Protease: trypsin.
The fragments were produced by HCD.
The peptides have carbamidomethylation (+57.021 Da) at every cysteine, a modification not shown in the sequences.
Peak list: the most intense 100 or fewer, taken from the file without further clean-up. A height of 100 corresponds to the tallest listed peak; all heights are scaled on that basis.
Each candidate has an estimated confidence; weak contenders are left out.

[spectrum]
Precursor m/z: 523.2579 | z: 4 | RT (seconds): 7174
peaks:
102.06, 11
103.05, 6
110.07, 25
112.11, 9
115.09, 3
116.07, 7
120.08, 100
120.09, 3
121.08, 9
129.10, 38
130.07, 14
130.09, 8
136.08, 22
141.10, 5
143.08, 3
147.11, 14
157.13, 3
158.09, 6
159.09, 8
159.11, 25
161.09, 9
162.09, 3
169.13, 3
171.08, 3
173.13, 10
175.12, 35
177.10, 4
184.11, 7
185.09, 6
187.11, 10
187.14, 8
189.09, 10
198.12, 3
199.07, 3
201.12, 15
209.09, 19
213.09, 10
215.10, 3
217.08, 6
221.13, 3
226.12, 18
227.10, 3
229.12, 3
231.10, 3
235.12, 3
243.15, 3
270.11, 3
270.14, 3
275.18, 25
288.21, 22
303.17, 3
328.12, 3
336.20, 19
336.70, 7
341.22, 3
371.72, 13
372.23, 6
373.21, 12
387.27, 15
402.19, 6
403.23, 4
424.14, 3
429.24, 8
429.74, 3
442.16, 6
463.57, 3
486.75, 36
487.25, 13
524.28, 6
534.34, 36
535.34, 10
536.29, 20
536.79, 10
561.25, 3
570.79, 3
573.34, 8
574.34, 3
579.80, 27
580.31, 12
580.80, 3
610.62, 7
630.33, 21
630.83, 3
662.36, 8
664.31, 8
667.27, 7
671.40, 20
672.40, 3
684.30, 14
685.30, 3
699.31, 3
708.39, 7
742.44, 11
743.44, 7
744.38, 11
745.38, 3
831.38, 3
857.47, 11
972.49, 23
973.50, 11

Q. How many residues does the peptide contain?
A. 19 residues.

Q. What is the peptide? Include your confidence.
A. NKPDN[Deamidated]GGFTSVDDAHFLVR 0.95

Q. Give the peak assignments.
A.
  110.07 imm H
  120.08 imm F
  121.08 imm F iso1
  158.09 y1-NH3
  159.11 int SV-CO
  161.09 int TS-CO
  162.09 b3-NH3^2
  171.08 int TS-H2O
  175.12 y1
  185.09 int PD-CO
  187.11 int SV
  189.09 int TS
  213.09 int PD
  215.10 int VD
  226.12 b2-NH3
  243.15 b2
  328.12 int PDN[Deamidated]
  336.20 y5^2
  336.70 y5^2 iso1
  371.72 y6^2
  372.23 y6^2 iso1
  387.27 y3
  429.24 y7^2
  429.74 y7^2 iso1
  442.16 int PDN[Deamidated]GG
  486.75 y8^2
  487.25 y8^2 iso1
  534.34 y4
  535.34 y4 iso1
  536.29 y9^2
  536.79 y9^2 iso1
  570.79 y10-H2O^2
  579.80 y10^2
  630.33 y11^2
  630.83 y11^2 iso1
  667.27 b7-NH3
  671.40 y5
  672.40 y5 iso1
  684.30 b7
  685.30 b7 iso1
  742.44 y6
  743.44 y6 iso1
  831.38 b8
  857.47 y7
  972.49 y8
  973.50 y8 iso1